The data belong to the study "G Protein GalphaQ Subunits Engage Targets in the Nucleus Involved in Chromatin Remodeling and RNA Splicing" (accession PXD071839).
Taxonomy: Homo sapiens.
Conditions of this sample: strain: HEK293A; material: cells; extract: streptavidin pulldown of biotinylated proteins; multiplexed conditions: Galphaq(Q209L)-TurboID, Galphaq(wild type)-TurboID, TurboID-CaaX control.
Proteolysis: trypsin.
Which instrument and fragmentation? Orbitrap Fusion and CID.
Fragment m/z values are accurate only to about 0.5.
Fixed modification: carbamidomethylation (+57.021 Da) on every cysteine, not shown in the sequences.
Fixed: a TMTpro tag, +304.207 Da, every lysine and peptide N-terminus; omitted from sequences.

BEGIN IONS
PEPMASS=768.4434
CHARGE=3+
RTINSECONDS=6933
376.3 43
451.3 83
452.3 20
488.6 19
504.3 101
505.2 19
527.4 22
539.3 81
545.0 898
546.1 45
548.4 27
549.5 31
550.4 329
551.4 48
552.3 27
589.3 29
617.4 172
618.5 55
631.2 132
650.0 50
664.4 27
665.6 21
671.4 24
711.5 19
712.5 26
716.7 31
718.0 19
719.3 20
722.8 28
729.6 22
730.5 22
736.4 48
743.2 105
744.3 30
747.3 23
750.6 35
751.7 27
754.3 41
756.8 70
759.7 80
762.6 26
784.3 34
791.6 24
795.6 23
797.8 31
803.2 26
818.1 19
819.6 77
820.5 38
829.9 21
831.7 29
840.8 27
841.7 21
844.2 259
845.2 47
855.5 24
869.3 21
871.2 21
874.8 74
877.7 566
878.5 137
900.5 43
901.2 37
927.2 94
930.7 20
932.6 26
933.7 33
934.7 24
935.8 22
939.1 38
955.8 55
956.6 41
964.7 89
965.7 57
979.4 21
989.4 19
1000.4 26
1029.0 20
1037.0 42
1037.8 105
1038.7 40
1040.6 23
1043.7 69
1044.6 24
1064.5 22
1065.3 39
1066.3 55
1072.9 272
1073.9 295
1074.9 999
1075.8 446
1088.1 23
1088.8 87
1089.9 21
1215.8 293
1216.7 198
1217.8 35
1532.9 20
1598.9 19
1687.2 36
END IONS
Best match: AQLPSLEGDLRGPDVK
Confidence: 0.99
Elemental formula: C89[13C]14H173N23[15N]4O31; Theoretical neutral mass: 2302.3142 Da; Precursor error: -2.5 ppm; Intensity explained: 46%; Bond coverage: 9 of 15; Taxon: Homo sapiens; Neutral mass: 2302.308 Da; Order not fixed by the main ion series: S5-E7, G8-D9, L10-R11, G12-D14
Peak assignments: b1 (376.3) | y1 (451.3) | y1 M+1 (452.3) | b2 (504.3) | b2 M+1 (505.2) | y7++ (545.0) | y2 (550.4) | y2 M+1 (551.4) | b3 (617.4) | b3 M+1 (618.5) | y9++ (631.2) | b11++ or y11-H2O++ (743.2) | y12++ (795.6) | y5 (819.6) | y5 M+1 (820.5) | y13++ (844.2) | b14++ (877.7) | b15++ (927.2) | y15++ (964.7) | b7 (1043.7) | b7 M+1 (1044.6) | y7 (1088.8) | y7 M+1 (1089.9) | b9 (1215.8) | b9 M+1 (1216.7)